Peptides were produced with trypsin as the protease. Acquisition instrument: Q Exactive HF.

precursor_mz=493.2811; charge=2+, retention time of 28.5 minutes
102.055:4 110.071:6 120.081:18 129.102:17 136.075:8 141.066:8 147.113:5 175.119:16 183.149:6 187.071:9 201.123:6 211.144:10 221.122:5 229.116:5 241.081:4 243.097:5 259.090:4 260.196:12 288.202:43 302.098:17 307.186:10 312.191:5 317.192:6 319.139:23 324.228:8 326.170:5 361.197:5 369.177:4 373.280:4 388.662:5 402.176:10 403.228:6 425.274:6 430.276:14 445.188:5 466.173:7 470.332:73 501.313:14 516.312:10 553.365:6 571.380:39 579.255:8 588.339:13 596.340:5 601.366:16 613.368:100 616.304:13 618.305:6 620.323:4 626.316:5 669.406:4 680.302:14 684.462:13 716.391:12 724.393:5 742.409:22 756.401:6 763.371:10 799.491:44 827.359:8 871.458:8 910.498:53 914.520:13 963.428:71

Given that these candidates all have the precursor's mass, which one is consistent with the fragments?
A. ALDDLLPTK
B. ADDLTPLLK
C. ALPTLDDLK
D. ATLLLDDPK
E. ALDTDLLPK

B (ADDLTPLLK). Matched fragment ions of the b and y series: 3 for A, 10 for B, 3 for C, 3 for D and 4 for E.

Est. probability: 99%
Fragment matches: y1+ (147.11); y2+ (260.20); y3+ (373.28); y4+ (470.33); y5+ (571.38); y6+ (684.46); y7+ (799.49); y8+ (914.52); b2+ (187.07); b3+ (302.10); y1-H2O+ (129.10); y5-H2O+ (553.37); int LTP (312.19); int PLL (324.23); int LTPL (425.27); int DDLT (445.19)